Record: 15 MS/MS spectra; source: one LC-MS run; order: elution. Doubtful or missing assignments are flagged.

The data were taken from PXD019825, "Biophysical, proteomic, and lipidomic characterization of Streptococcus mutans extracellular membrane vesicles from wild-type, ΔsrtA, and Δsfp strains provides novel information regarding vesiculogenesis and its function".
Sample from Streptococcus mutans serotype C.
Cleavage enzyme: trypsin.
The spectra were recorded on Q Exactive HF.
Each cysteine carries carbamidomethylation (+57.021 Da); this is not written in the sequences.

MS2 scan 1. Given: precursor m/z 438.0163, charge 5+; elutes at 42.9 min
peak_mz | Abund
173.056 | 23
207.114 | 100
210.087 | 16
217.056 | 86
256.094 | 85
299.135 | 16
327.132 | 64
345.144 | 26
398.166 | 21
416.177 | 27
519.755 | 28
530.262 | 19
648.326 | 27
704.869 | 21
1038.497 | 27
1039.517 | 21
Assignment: N(deam)GTAAQSFLEKHQDKYGYK, 0.90
Molecular formula: C97H144N26O32
Explained intensity: 61%
Bond coverage: 7 of 18
Neutral mass: 2185.045 Da
Peak identities: {"b3-H2O": 256.094, "b4-H2O": 327.132, "y8++": 519.755, "y8": 1038.497, "b5": 416.177, "y10++": 648.326, "b4": 345.144, "b2": 173.056, "y11++": 704.869, "b5-H2O": 398.166, "y4": 530.262}

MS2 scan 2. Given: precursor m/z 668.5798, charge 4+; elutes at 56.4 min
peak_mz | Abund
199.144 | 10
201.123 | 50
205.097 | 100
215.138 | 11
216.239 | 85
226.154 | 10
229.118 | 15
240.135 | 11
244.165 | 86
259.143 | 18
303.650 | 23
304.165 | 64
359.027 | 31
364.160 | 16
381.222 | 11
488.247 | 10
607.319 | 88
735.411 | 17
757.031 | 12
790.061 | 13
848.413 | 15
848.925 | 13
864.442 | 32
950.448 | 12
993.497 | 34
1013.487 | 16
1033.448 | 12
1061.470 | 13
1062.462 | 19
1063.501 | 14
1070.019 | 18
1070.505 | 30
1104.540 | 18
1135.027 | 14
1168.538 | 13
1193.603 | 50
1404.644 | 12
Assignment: FGVVEFDNDRN(deam)AISIEEKPEHPK, 0.50; FGVVEFDN(deam)DRNAISIEEKPEHPK, 0.35; FGVVEFDNDRNAISIEEKPEHPK isolated at M+1, 0.05
Neutral mass: 2670.290 Da
Peak identities (best match): {"b2": 205.097, "y5": 607.319, "y2": 244.165, "b3": 304.165, "y10": 1193.603, "int. IS": 201.123, "y8": 993.497, "y7": 864.442, "y18++": 1070.505, "y6": 735.411, "int. PEH": 364.160, "int. VE": 229.118, "y19++": 1135.027, "y20+++": 790.061, "y19+++": 757.031, "y3": 381.222, "y2-H2O": 226.154, "y8-H2O++": 488.247, "int. VV": 199.144}

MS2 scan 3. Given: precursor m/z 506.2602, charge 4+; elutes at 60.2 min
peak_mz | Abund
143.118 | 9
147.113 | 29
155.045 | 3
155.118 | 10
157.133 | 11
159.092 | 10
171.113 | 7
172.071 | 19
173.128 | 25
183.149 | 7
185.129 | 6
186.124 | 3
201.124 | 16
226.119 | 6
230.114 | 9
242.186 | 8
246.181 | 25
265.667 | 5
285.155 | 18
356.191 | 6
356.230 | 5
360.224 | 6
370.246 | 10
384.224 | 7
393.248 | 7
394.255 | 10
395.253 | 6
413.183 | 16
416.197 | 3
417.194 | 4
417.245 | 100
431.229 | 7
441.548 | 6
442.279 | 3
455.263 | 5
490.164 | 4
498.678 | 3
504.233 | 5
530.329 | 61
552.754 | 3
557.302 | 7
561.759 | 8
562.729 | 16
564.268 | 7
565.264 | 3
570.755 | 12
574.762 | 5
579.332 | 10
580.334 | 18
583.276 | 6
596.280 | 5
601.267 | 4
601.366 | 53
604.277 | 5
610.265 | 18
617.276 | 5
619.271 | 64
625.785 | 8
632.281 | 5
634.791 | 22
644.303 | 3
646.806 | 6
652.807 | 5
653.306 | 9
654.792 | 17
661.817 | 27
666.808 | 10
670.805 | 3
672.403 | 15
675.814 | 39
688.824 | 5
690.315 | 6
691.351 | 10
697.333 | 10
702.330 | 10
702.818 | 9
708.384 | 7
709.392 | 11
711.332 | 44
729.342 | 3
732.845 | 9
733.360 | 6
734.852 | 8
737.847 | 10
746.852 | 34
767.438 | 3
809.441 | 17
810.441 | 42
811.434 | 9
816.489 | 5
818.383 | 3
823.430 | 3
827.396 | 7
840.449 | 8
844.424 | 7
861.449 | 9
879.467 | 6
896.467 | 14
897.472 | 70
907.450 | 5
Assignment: LKQPSSLSQDDIAALGNVK with a calcium ion in place of two protons (+37.947 Da); the site is not settled, 0.90
Neutral mass: 2021.012 Da
Peak identities: {"y4": 417.245, "b11++": 619.271, "y5": 530.329, "y6": 601.366, "b13++": 711.332, "b12++": 675.814, "b14++": 746.852, "y1": 147.113, "y2": 246.181, "int. SL-CO": 173.128, "y12++": 634.791, "int. GN": 172.071, "int. LGN": 285.155, "b11-H2O++": 610.265, "int. SL": 201.124, "y7": 672.403, "int. IA-CO": 157.133, "b13-H2O++": 702.330, "b12-H2O++": 666.808, "b3": 370.246, "b14-H2O++": 737.847, "int. LG-CO": 143.118, "b13-NH3++": 702.818, "y14++": 734.852, "b2": 242.186, "y12-H2O++": 625.785, "b10++": 561.759, "int. LGNV": 384.224, "y8++": 393.248, "int. LG": 171.113, "y3": 360.224, "int. IA": 185.129, "int. ALGN": 356.191, "int. QP": 226.119, "y5++": 265.667, "b10-H2O++": 552.754, "y16-NH3++": 818.383}

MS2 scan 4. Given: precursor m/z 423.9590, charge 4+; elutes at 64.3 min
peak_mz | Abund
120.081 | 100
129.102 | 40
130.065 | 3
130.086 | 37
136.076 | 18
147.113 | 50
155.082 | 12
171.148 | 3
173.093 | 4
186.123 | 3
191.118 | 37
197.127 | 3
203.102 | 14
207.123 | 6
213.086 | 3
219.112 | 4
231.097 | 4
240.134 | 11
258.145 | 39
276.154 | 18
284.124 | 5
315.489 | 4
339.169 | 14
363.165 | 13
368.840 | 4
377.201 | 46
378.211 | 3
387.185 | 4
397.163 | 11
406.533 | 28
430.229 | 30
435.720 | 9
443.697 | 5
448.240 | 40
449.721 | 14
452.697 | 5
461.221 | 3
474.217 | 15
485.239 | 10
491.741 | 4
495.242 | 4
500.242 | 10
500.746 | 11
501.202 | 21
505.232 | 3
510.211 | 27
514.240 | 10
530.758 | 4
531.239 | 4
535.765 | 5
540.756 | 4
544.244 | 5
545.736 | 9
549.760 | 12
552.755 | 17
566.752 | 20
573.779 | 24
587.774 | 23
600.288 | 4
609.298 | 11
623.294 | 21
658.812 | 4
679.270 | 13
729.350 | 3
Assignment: AFEIYNKDLLATEK with a calcium ion in place of two protons (+37.947 Da) (unlocalised), 0.90
Neutral mass: 1691.807 Da
Peak identities: {"imm. F": 120.081, "y1": 147.113, "y3": 377.201, "y1-H2O": 129.102, "y4": 448.240, "y2-H2O": 258.145, "y1-NH3": 130.086, "a2": 191.118, "y4-H2O": 430.229, "b8++": 510.211, "b8-H2O++": 501.202, "b10++": 623.294, "b9++": 566.752, "imm. Y": 136.076, "y2": 276.154, "int. TE-CO": 203.102, "int. AT-H2O": 155.082, "b7++": 452.697, "b7-H2O++": 443.697, "b11++": 658.812, "int. AT": 173.093, "b2": 219.112, "int. TE": 231.097, "y12-NH3++": 729.350, "int. TE-H2O": 213.086}

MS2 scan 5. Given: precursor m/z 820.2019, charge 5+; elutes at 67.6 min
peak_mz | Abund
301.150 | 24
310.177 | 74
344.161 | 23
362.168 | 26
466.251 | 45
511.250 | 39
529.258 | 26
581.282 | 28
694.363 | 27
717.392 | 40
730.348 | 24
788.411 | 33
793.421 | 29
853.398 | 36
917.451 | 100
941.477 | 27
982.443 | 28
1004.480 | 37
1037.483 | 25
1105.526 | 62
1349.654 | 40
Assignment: EVVSNPYTVGETASN(deam)GEKLQNQTTTVDKTSEAAANNISK, 0.40; EVVSNPYTVGETASNGEKLQN(deam)QTTTVDKTSEAAANNISK, 0.05; EVVSNPYTVGETASNGEKLQNQTTTVDKTSEAAANNISK isolated at M+1, 0.05
Neutral mass: 4095.973 Da
Peak identities (best match): {"y9": 917.451, "y11": 1105.526, "y10": 1004.480, "y8": 788.411}

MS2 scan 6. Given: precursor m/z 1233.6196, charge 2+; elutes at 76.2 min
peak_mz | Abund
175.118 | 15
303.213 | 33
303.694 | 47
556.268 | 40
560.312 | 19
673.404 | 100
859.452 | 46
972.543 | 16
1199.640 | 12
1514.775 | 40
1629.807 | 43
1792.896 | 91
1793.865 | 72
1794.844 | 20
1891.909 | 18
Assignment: ATNSSLVYDSNNNLIADLGAEKR isolated at M+1, 0.90
Molecular formula: C103H169N31O39
Explained intensity: 72%
Bond coverage: 9 of 22
Neutral mass: 2465.225 Da (M+1 peak)
Peak identities: {"y6": 673.404, "y16": 1792.896, "y8": 859.452, "y15": 1629.807, "y14": 1514.775, "b6-H2O": 556.268, "y2": 303.213, "y5": 560.312, "y9": 972.543, "y1": 175.118}

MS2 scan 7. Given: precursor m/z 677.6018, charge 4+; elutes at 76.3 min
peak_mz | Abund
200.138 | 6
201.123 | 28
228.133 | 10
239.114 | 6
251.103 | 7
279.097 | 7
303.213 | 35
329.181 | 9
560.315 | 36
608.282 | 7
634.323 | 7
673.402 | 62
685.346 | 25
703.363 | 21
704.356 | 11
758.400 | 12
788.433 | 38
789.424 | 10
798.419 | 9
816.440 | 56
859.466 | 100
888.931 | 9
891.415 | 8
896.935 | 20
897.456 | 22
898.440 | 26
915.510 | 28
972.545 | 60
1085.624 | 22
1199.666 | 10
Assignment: LKATN(deam)SSLVYDSNNNLIADLGAEKR, 0.80
Neutral mass: 2706.378 Da
Peak identities: {"y8": 859.466, "y6": 673.402, "y9": 972.545, "b8": 816.440, "y7": 788.433, "y5": 560.315, "y2": 303.213, "b9": 915.510, "int. SL": 201.123, "b7-H2O": 685.346, "y10": 1085.624, "b7": 703.363, "y16++": 896.935, "y11": 1199.666, "int. NL": 228.133, "int. AEK": 329.181, "int. YD": 279.097, "int. YD-CO": 251.103, "int. KA": 200.138}

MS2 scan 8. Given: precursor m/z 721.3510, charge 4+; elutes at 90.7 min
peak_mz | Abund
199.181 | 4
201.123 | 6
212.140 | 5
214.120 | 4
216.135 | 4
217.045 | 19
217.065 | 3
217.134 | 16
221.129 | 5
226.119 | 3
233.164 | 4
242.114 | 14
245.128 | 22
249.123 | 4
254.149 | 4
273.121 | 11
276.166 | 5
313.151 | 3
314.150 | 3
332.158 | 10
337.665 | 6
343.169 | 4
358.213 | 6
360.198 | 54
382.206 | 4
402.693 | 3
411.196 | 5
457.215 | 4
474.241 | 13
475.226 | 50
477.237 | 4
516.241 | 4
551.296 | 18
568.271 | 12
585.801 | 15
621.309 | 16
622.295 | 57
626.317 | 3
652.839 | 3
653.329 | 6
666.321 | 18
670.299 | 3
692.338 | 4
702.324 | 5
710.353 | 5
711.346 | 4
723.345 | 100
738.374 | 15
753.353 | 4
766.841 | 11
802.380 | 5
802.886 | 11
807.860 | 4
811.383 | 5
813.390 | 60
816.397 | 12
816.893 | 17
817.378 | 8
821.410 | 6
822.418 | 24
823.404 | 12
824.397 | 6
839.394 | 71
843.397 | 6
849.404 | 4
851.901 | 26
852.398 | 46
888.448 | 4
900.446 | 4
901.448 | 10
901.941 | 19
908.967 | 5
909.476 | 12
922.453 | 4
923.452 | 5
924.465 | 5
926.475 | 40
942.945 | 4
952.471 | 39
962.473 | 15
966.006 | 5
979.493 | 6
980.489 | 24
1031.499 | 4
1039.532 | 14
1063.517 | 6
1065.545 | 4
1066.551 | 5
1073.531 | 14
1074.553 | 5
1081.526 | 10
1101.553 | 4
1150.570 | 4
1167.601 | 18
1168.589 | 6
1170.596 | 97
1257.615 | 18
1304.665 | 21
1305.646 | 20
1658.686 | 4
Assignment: NSKGEWFLFDHNGVAVTGTVTFN(deam)GQR, 0.98
Molecular formula: C129H188N36O40
Explained intensity: 38%
Bond coverage: 15 of 25
Neutral mass: 2881.375 Da
Peak identities: {"y6": 723.345, "y5": 622.295, "y3": 360.198, "y4": 475.226, "b15++ iso1": 852.398, "b15++": 851.901, "y7": 822.418, "y9": 980.489, "b14++ iso1": 816.893, "b8": 962.473, "b14++": 816.397, "b15+++": 568.271, "b13++": 766.841, "b16++": 901.448, "y10": 1081.526, "y10-H2O": 1063.517, "y16-NH3++": 821.410, "b15-NH3++": 843.397, "b6": 702.324, "y8": 923.452, "y4-H2O": 457.215, "b14-NH3++": 807.860, "b5": 516.241, "b7": 849.404, "b17-H2O++": 942.945, "y3-NH3": 343.169, "y12++": 626.317, "b3-NH3": 313.151}

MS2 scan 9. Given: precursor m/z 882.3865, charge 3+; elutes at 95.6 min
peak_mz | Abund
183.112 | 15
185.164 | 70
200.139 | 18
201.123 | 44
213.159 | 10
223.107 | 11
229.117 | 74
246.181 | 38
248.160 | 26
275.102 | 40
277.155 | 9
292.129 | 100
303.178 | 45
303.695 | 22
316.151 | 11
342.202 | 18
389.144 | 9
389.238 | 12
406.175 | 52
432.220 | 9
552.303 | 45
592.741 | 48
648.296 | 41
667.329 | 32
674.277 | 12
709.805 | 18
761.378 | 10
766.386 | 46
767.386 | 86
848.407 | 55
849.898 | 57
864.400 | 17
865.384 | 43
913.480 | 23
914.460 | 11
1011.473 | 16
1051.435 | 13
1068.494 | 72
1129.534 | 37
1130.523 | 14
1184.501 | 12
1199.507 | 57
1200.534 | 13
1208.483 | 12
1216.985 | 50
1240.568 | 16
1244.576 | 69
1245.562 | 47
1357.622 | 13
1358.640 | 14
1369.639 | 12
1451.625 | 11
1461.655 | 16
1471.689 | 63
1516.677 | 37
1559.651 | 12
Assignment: VIDESYVQPDYVMGYSLSEEQR, carrying a potassium ion in place of a proton (+37.956 Da) at an undetermined site, 0.40
Neutral mass: 2644.138 Da
Peak identities: {"y9": 1068.494, "a2": 185.164, "y7": 848.407, "y20++": 1216.985, "y2": 303.178, "y5": 648.296, "y12": 1461.655, "y8": 1011.473, "y17++": 1051.435, "b13-H2O": 1559.651, "b10": 1184.501, "y20-NH3++": 1208.483, "y6": 761.378, "b2": 213.159, "y3": 432.220}

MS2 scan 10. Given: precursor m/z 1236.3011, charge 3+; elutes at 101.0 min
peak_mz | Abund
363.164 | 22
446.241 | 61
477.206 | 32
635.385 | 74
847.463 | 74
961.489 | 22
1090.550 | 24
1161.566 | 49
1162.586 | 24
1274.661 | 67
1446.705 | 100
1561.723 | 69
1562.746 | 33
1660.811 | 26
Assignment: TFNNINQVGLKELGNKFQVDGDLAENPDAYIIR isolated at M+1, 0.75; TFNNIN(deam)QVGLKELGNKFQVDGDLAENPDAYIIR, 0.05; TFNNINQVGLKELGN(deam)KFQVDGDLAENPDAYIIR, 0.05
Neutral mass: 3705.881 Da (M+1 peak)
Peak identities (best match): {"y13": 1446.705, "y5": 635.385, "y7": 847.463, "y14": 1561.723, "y11": 1274.661, "b29-H2O++": 1562.746, "b4": 477.206, "y15": 1660.811, "y9": 1090.550, "b3": 363.164}

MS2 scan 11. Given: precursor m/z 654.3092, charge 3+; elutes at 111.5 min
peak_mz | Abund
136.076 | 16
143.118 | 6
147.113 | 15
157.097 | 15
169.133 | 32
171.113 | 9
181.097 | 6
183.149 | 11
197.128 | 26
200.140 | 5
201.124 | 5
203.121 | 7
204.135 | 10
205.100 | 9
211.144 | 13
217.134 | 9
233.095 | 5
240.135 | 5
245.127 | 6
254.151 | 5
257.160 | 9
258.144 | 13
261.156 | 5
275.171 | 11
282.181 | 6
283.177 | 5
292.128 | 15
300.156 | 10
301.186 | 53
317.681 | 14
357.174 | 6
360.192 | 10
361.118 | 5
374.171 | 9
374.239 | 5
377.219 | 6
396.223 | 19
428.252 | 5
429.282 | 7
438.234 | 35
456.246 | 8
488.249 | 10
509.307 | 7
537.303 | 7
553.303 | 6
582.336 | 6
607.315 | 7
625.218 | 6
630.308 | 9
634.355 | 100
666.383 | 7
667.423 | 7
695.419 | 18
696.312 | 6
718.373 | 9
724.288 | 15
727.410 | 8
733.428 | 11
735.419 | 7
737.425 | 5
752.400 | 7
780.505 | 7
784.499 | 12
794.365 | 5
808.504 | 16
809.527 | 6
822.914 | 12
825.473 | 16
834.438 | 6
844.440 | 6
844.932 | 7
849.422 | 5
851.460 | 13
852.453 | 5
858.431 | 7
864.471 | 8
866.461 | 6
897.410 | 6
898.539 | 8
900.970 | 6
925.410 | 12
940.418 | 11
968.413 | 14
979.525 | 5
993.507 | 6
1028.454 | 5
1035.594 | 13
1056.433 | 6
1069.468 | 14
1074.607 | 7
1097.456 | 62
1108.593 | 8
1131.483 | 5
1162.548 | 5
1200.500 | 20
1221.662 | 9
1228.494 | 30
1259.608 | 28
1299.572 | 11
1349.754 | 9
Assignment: not identified
Neutral mass: 1959.906 Da

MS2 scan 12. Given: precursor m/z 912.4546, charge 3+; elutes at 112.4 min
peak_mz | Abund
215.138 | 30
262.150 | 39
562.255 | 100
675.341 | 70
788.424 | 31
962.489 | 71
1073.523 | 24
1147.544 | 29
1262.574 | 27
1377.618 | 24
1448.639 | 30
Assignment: TTTINILTGQLMADN(deam)GQSSILGQDSR, 0.80; TTTINILTGQLMADNGQ(deam)SSILGQDSR, 0.05
Neutral mass: 2734.342 Da
Peak identities (best match): {"y5": 562.255, "y9": 962.489, "y6": 675.341, "y2": 262.150, "y7": 788.424, "int. TI": 215.138, "y14": 1448.639, "y10-NH3": 1073.523, "y13": 1377.618}

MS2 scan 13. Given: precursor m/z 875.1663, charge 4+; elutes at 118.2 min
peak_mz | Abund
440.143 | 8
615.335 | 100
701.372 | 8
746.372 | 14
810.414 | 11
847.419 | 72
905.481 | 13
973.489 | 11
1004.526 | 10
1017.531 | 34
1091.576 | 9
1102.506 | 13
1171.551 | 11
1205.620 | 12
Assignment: VLHALEM(ox)YESLQASIEEGDSNFGITMPEIEK isolated at M+1, 0.45; VLHALEM(ox)YESLQASIEEGDSN(deam)FGITMPEIEK, 0.10
Neutral mass: 3496.636 Da (M+1 peak)
Peak identities (best match): {"y5": 615.335, "y7": 847.419, "y9": 1017.531, "y6": 746.372, "b9": 1102.506, "b10-H2O": 1171.551, "b7": 810.414, "b8": 973.489}

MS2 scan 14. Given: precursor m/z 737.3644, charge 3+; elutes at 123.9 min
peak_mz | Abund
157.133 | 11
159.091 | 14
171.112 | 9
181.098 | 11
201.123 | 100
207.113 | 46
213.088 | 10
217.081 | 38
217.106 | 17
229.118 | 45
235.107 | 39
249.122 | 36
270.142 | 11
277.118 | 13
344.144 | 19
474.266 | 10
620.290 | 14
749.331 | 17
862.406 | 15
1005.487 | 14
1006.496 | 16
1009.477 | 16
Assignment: SFLGAPTAWAAQFIETEQN(deam)K, 0.60; SFLGAPTAWAAQFIETEQ(deam)NK, 0.25
Neutral mass: 2209.071 Da
Peak identities (best match): {"a2": 207.113, "b2": 235.107, "y6": 749.331, "y8": 1009.477, "y7": 862.406, "y5": 620.290, "imm. W": 159.091, "int. APT": 270.142}

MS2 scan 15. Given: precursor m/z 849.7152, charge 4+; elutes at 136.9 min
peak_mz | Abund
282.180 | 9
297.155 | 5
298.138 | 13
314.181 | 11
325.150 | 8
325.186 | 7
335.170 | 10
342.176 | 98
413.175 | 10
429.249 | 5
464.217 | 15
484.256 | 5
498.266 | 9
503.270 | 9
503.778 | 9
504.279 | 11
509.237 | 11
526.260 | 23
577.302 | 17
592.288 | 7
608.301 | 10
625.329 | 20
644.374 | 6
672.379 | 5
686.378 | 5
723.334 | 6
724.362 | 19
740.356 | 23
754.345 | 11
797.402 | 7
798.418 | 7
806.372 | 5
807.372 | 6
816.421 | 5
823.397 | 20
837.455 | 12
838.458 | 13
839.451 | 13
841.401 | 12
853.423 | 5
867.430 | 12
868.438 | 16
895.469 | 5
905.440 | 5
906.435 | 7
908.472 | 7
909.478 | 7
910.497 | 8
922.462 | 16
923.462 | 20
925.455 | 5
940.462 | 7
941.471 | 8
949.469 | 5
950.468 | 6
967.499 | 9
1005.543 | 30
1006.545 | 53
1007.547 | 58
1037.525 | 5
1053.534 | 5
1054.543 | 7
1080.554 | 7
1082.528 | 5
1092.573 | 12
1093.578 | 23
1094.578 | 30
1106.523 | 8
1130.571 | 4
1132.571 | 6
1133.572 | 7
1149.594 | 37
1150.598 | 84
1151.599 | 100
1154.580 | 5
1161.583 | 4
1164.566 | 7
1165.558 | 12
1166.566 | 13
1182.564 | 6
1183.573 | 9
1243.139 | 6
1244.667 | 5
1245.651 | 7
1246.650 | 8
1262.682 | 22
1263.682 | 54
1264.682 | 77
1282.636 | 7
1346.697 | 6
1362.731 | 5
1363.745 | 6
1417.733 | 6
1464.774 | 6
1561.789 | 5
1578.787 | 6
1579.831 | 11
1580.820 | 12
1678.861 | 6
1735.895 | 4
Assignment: LIQAFAPGIPQVYYVGFLAGKNDLELLESTK isolated at M+1, 0.45
Neutral mass: 3394.832 Da (M+1 peak)
Peak identities: {"y30+++": 1094.578, "y5": 577.302, "y15++": 839.451, "y17-H2O++": 908.472, "y19++": 1080.554, "y13": 1417.733, "y12": 1346.697, "b6": 644.374, "y6-H2O": 672.379, "y10": 1161.583}